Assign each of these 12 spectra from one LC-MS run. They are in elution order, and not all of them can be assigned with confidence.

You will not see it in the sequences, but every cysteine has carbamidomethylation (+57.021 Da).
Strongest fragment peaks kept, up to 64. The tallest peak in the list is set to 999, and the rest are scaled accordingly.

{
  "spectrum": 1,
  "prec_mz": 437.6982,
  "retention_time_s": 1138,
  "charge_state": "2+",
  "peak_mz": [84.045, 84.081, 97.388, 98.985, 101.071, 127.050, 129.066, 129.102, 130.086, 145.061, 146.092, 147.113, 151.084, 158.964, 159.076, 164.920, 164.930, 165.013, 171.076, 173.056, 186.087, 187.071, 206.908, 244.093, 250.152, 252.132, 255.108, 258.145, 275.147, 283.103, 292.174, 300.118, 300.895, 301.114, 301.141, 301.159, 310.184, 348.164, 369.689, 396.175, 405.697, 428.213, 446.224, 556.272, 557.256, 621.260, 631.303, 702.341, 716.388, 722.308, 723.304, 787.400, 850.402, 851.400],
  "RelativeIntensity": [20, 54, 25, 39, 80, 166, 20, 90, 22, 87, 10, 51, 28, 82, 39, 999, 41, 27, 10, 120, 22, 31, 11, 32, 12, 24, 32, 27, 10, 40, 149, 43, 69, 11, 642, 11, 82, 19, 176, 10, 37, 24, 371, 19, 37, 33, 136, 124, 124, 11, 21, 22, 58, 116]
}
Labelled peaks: 147.11 [y1+], 446.22 [y4+], 631.30 [y6+], 702.34 [y7+], 173.06 [b2+], 244.09 [b3+], 301.11 [b4+], 129.10 [y1-H2O+], 130.09 [y1-NH3+], 258.15 [y2-H2O+], 428.21 [y4-H2O+], 556.27 [y5-H2O+], 557.26 [y5-NH3+], 283.10 [b4-H2O+], 145.06 [a2+], 300.12 [int. P[+15.9949]GE], 84.05 [imm E-H2O], 84.08 [imm K-NH3], 101.07 [imm Q]
Best match: GDAGQP[+15.9949]GEK
Posterior probability: 0.75

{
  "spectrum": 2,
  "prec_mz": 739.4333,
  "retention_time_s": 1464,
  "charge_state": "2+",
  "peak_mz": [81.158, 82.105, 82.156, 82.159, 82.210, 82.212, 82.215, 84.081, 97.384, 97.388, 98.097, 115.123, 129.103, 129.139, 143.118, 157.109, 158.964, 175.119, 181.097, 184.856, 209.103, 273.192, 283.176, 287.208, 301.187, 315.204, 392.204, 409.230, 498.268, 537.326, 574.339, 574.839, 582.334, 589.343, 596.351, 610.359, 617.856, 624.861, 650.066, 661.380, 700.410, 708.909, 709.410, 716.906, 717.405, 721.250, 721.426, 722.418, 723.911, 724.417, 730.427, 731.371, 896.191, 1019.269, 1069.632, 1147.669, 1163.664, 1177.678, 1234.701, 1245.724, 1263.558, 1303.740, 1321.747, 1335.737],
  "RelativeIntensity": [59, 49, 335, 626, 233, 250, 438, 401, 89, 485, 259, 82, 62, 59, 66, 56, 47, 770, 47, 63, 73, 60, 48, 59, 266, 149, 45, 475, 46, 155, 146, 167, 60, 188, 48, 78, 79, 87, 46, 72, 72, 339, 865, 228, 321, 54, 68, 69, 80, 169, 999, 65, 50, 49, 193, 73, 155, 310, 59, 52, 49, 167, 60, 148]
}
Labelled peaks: 175.12 [y1+], 409.23 [y3+], 537.33 [y4+], 1163.66 [y11+], 582.33 [y11++], 1234.70 [y12+], 617.86 [y12++], 1321.75 [y13+], 661.38 [y13++], 315.20 [b3+], 1069.63 [b11+], 1303.74 [b13+], 157.11 [y1-H2O+], 392.20 [y3-NH3+], 574.84 [b12-H2O++], 129.14 [a1+], 287.21 [a3+], 730.43 [prec-H2O++], 84.08 [imm K-NH3]
Best match: [+28.0313]-KSAPSTGGVKKPHR
Posterior probability: 0.30
Not ruled out: K[+28.0313]SAPSTGGVKKPHR (0.10)
Too few site-determining ions to place the modification firmly.

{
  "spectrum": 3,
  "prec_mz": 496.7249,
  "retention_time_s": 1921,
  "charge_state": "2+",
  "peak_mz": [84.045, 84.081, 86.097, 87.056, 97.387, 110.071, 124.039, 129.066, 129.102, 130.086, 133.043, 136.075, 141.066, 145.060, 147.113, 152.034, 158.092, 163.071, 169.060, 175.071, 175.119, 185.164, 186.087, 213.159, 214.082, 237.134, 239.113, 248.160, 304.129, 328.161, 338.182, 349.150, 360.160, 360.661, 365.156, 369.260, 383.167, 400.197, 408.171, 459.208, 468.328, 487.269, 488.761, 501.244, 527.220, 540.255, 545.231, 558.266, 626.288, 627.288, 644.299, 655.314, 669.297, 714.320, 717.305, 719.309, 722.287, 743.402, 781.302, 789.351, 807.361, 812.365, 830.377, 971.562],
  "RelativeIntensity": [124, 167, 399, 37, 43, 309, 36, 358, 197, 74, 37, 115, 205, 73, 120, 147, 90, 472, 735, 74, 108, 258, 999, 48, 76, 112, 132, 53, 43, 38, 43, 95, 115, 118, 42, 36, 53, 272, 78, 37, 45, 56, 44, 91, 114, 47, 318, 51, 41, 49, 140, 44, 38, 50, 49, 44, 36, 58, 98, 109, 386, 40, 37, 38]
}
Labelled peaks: 163.07 [y2+], 408.17 [y5+], 545.23 [y6+], 644.30 [y7+], 807.36 [y8+], 186.09 [b2+], 349.15 [b3+], 830.38 [b8+], 459.21 [b9++], 145.06 [y2-H2O+], 527.22 [y6-H2O+], 626.29 [y7-H2O+], 789.35 [y8-H2O+], 169.06 [b2-NH3+], 669.30 [b6-NH3+], 812.37 [b8-H2O+], 158.09 [a2+], 175.07 [int. SS], 237.13 [int. VH], 239.11 [int. HT], 338.18 [int. VHT], 383.17 [int. HTGS], 400.20 [int. YVH], 501.24 [int. YVHT], 84.05 [imm Q-NH3], 110.07 [imm H], 136.08 [imm Y]
Best match: GQYVHTGSSG
Posterior probability: 0.99
Matched intensity: 60% | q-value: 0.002

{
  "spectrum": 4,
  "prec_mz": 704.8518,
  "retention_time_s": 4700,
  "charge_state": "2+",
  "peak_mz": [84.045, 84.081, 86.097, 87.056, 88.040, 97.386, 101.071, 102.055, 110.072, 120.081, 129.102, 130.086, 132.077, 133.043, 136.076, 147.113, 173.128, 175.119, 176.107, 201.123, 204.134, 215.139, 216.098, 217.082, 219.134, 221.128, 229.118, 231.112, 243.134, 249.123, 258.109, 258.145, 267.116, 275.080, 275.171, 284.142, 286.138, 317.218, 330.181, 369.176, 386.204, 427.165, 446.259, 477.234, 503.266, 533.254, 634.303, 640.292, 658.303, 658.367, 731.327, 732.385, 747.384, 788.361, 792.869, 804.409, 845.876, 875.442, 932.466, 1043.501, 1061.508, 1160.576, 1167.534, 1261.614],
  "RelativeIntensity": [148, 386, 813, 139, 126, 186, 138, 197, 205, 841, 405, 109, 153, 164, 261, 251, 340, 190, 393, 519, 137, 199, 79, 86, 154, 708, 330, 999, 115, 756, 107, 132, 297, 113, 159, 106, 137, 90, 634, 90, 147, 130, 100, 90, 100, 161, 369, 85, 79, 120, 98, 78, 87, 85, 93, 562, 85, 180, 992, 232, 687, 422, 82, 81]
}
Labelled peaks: 147.11 [y1+], 275.17 [y2+], 533.25 [y4+], 634.30 [y5+], 747.38 [y6+], 804.41 [y7+], 875.44 [y8+], 932.47 [y9+], 1061.51 [y10+], 1160.58 [y11+], 1261.61 [y12+], 249.12 [b2+], 477.23 [b4+], 129.10 [y1-H2O+], 130.09 [y1-NH3+], 258.15 [y2-NH3+], 386.20 [y3-H2O+], 1043.50 [y10-H2O+], 231.11 [b2-H2O+], 330.18 [b3-H2O+], 221.13 [a2+], 173.13 [int. TV-CO], 201.12 [int. TV], 215.14 [int. LT], 229.12 [int. VE], 258.11 [int. EQ], 286.14 [int. VEG], 84.05 [imm E-H2O], 84.08 [imm K-NH3], 86.10 [imm L/I], 101.07 [imm Q], 102.06 [imm E], 120.08 [imm F]
Best match: FTVEGAGLTEEQK
Posterior probability: 0.99
Matched intensity: 74% | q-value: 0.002

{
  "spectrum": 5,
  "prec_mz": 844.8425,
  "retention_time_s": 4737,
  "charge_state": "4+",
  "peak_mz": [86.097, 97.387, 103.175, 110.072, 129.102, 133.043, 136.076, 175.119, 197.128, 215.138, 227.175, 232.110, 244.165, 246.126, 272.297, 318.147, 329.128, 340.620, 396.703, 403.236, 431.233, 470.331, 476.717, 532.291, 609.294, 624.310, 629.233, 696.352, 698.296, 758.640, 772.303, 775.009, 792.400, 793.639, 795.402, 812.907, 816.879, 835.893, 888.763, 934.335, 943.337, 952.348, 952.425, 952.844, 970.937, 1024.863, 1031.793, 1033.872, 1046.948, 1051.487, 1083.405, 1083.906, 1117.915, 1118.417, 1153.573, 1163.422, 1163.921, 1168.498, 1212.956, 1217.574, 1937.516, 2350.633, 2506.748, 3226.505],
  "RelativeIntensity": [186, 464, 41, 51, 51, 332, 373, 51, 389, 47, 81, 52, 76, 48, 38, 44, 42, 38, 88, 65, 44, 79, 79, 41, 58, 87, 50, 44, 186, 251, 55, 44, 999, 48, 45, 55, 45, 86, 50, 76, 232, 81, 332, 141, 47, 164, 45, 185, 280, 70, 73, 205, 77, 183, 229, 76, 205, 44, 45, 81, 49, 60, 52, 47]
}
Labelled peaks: 175.12 [y1+], 624.31 [y6+], 792.40 [y8+], 396.70 [y8++], 952.43 [y9+], 476.72 [y9++], 1051.49 [y10+], 772.30 [b6+], 952.35 [b17++], 1033.87 [b18++], 1083.41 [b19++], 1163.42 [b20++], 1212.96 [b21++], 943.34 [b17-H2O++], 1024.86 [b18-H2O++], 329.13 [int. CPA], 110.07 [imm H], 133.04 [imm C(cam)], 136.08 [imm Y], 952.84 [b17++ M+1], 1163.92 [b20++ M+1]
Best match: DRPCQN[+0.9840]GGQCHDSESSSYVCVCPAGFTGSR
Posterior probability: 0.85
Matched intensity: 47%

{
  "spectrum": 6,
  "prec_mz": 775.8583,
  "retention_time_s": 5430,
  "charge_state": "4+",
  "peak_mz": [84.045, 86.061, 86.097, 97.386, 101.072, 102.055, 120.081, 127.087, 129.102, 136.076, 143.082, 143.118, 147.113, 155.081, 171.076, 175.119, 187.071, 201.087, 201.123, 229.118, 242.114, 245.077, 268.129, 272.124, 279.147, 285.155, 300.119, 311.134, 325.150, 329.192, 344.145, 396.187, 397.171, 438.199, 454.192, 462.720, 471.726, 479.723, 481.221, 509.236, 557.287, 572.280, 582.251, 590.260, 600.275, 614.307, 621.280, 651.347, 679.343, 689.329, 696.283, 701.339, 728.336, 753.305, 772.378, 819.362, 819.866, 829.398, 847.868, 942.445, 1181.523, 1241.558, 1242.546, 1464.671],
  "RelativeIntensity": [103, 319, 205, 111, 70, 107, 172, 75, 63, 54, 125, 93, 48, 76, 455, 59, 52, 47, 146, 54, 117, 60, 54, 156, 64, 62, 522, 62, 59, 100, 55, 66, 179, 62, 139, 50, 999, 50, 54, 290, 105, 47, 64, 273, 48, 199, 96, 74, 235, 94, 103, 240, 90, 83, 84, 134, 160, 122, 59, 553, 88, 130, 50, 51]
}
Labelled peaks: 175.12 [y1+], 329.19 [y3+], 557.29 [y5+], 279.15 [y5++], 614.31 [y6+], 701.34 [y7+], 772.38 [y8+], 829.40 [y9+], 942.45 [y10+], 471.73 [y10++], 1241.56 [y13+], 621.28 [y13++], 819.36 [y17++], 847.87 [y18++], 679.34 [b8+], 462.72 [y10-H2O++], 143.12 [a2+], 651.35 [a8+], 127.09 [int. GP-CO], 143.08 [int. P[+15.9949]G-CO], 155.08 [int. GP], 171.08 [int. P[+15.9949]G], 187.07 [int. GE], 242.11 [int. P[+15.9949]GA], 268.13 [int. P[+15.9949]GP], 300.12 [int. P[+15.9949]GE], 325.15 [int. GPP[+15.9949]G], 396.19 [int. P[+15.9949]GPQ], 397.17 [int. PP[+15.9949]GE], 438.20 [int. P[+15.9949]GPP[+15.9949]G], 509.24 [int. P[+15.9949]GPP[+15.9949]GA], 600.28 [int. P[+15.9949]GPQGF], 84.05 [imm E-H2O], 86.10 [imm L/I], 101.07 [imm Q], 102.06 [imm E], 120.08 [imm F], 819.87 [y17++ M+1]
Best match: GLP[+15.9949]GPP[+15.9949]GAP[+15.9949]GPQGFQGPP[+15.9949]GEP[+15.9949]GEP[+15.9949]GASGPMGPR
Posterior probability: 0.35

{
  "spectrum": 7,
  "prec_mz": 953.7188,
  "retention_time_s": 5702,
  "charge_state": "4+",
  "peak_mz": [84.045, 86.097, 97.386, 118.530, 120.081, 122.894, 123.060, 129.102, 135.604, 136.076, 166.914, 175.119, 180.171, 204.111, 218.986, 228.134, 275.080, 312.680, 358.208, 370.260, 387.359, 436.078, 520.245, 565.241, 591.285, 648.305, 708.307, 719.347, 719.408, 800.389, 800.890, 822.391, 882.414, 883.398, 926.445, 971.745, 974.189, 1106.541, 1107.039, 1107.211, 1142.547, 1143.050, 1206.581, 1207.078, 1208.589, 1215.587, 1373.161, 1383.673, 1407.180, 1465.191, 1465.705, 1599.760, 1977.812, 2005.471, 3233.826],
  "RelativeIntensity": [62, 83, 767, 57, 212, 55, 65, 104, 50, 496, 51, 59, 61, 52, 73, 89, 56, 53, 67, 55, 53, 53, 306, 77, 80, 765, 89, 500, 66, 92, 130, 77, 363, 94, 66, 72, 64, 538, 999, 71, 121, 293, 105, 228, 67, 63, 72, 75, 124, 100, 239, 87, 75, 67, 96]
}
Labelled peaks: 175.12 [y1+], 520.25 [y6+], 591.29 [y7+], 648.31 [y8+], 719.35 [y9+], 882.41 [y10+], 1106.54 [y24++], 1599.76 [b15+], 800.39 [b15++], 1465.71 [y17-H2O+], 1383.67 [b13-NH3+], 1107.04 [b21-H2O++], 1407.18 [b28-NH3++], 228.13 [int. VQ], 84.05 [imm Q-NH3], 86.10 [imm L/I], 120.08 [imm F], 136.08 [imm Y], 800.89 [b15++ M+1]
Best match: STFSTNYRSLGSVQAPSYGARPVSSAASVYAGAGGSGSR as its M+1 isotope
Posterior probability: 0.55

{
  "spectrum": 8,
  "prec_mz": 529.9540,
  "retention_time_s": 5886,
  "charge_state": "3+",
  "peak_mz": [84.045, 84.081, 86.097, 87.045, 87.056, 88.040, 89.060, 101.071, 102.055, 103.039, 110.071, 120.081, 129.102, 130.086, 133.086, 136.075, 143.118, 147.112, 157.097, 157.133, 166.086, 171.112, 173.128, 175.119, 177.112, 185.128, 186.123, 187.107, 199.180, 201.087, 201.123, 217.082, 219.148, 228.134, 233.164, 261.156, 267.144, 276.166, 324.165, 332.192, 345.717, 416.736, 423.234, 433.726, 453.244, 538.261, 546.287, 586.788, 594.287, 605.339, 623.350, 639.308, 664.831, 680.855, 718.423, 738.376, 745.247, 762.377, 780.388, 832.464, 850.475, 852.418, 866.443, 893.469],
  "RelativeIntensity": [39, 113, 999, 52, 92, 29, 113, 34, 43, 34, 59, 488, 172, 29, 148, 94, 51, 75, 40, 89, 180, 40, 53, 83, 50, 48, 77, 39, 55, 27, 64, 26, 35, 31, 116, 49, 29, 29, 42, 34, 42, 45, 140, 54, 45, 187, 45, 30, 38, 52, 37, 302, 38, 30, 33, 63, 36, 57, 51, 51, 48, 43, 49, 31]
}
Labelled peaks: 175.12 [y1+], 276.17 [y2+], 423.23 [y3+], 538.26 [y4+], 639.31 [y5+], 738.38 [y6+], 852.42 [y7+], 187.11 [b2+], 453.24 [b4+], 623.35 [b6+], 850.48 [b8+], 605.34 [b6-H2O+], 718.42 [b7-H2O+], 832.46 [b8-H2O+], 416.74 [b8-H2O++], 143.12 [int. LG-CO], 171.11 [int. LG], 173.13 [int. VT-CO], 201.12 [int. VT], 217.08 [int. TD], 228.13 [int. IN], 267.14 [int. H[+15.9949]L], 86.10 [imm L/I], 87.06 [imm N], 88.04 [imm D], 110.07 [imm H], 120.08 [imm F]
Best match: VSH[+15.9949]LLGINVTDFTR
Posterior probability: 0.55

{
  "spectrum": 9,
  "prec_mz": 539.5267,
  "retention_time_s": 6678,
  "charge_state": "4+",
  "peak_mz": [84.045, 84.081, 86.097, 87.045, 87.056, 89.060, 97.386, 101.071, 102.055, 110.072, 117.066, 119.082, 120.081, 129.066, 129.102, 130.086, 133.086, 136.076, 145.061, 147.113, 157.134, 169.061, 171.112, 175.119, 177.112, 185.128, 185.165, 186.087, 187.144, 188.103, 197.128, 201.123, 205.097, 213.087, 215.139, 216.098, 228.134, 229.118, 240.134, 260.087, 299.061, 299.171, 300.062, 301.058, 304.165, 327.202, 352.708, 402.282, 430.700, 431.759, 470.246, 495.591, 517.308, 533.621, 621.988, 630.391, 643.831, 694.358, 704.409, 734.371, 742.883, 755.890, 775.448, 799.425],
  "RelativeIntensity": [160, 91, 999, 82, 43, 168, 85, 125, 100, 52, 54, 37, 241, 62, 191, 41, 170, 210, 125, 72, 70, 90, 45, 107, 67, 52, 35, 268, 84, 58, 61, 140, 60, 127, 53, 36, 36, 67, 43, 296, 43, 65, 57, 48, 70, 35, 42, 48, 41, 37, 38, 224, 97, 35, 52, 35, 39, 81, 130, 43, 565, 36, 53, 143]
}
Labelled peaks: 175.12 [y1+], 470.25 [y4+], 643.83 [y11++], 694.36 [y12++], 742.88 [y13++], 495.59 [y13+++], 799.43 [y14++], 145.06 [b2+], 260.09 [b3+], 734.37 [y13-NH3++], 117.07 [a2+], 171.11 [int. LG], 186.09 [int. GQ], 201.12 [int. DL-CO], 229.12 [int. DL], 299.17 [int. LGQ], 84.05 [imm E-H2O], 86.10 [imm L/I], 101.07 [imm Q], 102.06 [imm E], 110.07 [imm H], 120.08 [imm F]
Best match: SGDLGQLPTGIRDFVEHSAR
Posterior probability: 0.90
Matched intensity: 57% | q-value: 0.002

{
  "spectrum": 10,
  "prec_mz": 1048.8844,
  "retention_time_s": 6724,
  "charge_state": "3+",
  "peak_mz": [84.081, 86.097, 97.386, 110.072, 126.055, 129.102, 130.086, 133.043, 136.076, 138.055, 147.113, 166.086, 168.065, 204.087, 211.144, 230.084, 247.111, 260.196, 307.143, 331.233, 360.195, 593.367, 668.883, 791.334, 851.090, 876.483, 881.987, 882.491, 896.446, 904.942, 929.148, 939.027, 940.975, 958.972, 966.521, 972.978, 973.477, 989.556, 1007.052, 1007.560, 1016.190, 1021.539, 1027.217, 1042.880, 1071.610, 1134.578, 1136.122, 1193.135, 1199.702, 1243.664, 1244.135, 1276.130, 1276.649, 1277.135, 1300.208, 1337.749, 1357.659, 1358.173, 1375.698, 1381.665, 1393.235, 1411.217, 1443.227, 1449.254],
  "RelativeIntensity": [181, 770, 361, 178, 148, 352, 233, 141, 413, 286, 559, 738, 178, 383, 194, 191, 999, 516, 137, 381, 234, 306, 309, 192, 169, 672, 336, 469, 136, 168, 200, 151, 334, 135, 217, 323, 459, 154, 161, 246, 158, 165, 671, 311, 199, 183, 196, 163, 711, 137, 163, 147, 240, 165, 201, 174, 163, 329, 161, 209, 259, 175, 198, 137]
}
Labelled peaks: 147.11 [y1+], 260.20 [y2+], 331.23 [y3+], 593.37 [y5+], 876.48 [y8+], 989.56 [y9+], 1199.70 [y11+], 668.88 [y12++], 881.99 [y16++], 1007.05 [y18++], 1193.14 [y21++], 1449.25 [y26++], 966.52 [y26+++], 247.11 [b2+], 360.20 [b3+], 1381.67 [b12+], 972.98 [b17++], 1134.58 [b20++], 1276.13 [b23++], 1357.66 [b24++], 129.10 [y1-H2O+], 130.09 [y1-NH3+], 1027.22 [prec-CH4SO+++], 1042.88 [prec-NH3+++], 211.14 [int. LP], 84.08 [imm K-NH3], 86.10 [imm L/I], 110.07 [imm H], 136.08 [imm Y], 882.49 [y16++ M+1], 973.48 [b17++ M+1], 1007.56 [y18++ M+1]
Best match: VM[+15.9949]IGENVDEKHLPTLDHPIIPADYVAIK as its M+1 isotope
Posterior probability: 0.90
Not ruled out: VM[+15.9949]IGEN[+0.9840]VDEKHLPTLDHPIIPADYVAIK (0.10)
A deamidated peptide is hard to tell from a heavier isotope of the unmodified one.
Matched intensity: 62% | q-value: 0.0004

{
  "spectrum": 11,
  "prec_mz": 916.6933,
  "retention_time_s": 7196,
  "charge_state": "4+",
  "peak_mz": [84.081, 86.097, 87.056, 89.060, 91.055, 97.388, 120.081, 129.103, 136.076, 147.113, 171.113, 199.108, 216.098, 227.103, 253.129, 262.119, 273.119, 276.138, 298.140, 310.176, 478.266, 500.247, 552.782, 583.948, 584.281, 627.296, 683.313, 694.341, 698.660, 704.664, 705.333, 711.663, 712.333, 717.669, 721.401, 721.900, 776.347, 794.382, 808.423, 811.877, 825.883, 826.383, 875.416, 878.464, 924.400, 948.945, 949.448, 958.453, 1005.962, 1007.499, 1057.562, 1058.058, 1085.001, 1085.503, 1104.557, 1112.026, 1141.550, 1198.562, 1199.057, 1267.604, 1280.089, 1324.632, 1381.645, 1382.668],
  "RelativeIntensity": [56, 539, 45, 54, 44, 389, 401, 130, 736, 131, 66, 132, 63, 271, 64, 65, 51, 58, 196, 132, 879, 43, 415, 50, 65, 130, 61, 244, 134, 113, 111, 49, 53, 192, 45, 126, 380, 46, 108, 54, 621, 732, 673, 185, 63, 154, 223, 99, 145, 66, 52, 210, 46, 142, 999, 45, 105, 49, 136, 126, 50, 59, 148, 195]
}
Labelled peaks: 147.11 [y1+], 310.18 [y2+], 478.27 [y4+], 694.34 [y6+], 878.46 [y8+], 1007.50 [y9+], 1104.56 [y10+], 552.78 [y10++], 1267.60 [y11+], 1324.63 [y12+], 1381.65 [y13+], 276.14 [b2+], 924.40 [b8+], 683.31 [b13++], 776.35 [b15++], 825.88 [b16++], 875.42 [b17++], 583.95 [b17+++], 948.95 [b18++], 1005.96 [b19++], 704.66 [b20+++], 1085.00 [b21++], 1141.55 [b22++], 1198.56 [b24++], 1280.09 [b25++], 129.10 [y1-H2O+], 171.11 [int. VA], 199.11 [int. PE-CO], 216.10 [int. NT], 227.10 [int. PE], 262.12 [int. FN], 273.12 [int. NTG], 298.14 [int. PEA], 627.30 [int. PEAITD], 84.08 [imm K-NH3], 86.10 [imm L/I], 87.06 [imm N], 120.08 [imm F], 136.08 [imm Y], 584.28 [b17+++ M+1], 826.38 [b16++ M+1], 949.45 [b18++ M+1], 1085.50 [b21++ M+1], 1199.06 [b24++ M+1]
Best match: M[+15.9949]KGYSFGHPSSVAGEVVFNTGLGGYPEAITDPAYK as its M+1 isotope
Posterior probability: 0.98
Matched intensity: 83% | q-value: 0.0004

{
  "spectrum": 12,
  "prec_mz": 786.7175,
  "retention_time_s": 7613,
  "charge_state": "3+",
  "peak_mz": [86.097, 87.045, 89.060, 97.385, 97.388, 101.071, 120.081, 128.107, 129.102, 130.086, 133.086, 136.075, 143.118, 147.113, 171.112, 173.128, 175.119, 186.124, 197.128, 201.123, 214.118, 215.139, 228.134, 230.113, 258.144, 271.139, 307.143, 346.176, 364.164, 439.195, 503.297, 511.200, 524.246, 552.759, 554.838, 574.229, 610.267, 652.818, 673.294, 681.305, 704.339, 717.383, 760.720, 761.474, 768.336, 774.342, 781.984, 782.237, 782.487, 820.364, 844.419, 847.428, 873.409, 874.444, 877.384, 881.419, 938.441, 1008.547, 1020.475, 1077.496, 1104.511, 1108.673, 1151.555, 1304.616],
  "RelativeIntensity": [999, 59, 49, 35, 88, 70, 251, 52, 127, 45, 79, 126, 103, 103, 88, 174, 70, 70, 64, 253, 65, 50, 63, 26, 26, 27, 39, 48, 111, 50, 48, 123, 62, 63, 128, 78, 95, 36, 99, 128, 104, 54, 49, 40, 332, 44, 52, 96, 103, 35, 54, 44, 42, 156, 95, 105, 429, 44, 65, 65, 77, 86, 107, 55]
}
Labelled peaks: 147.11 [y1+], 307.14 [y2+], 364.16 [y3+], 511.20 [y4+], 201.12 [b2+], 774.34 [b8+], 873.41 [b9+], 1020.48 [b10+], 1077.50 [b11+], 1304.62 [b14+], 129.10 [y1-H2O+], 130.09 [y1-NH3+], 173.13 [a2+], 214.12 [int. GGV], 228.13 [int. GLG], 258.14 [int. GLS], 271.14 [int. GGVG], 574.23 [int. PGSTCA], 86.10 [imm L/I], 120.08 [imm F]
Best match: VTPGSTCAVFGLGGVGLSAIM[+15.9949]GCK as its M+3 isotope
Posterior probability: 0.90
Matched intensity: 42% | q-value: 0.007

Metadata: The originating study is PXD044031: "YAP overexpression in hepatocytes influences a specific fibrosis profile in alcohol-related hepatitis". The sample material stems from Homo sapiens. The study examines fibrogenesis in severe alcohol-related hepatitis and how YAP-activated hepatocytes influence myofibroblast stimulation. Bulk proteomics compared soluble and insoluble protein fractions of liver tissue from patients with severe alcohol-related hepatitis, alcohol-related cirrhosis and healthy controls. The sample: material: liver tissue; extract: insoluble fraction (RIPA pellet re-extraction). Digestion was done with trypsin. Spectra were acquired by HCD fragmentation; the instrument was Q Exactive Plus.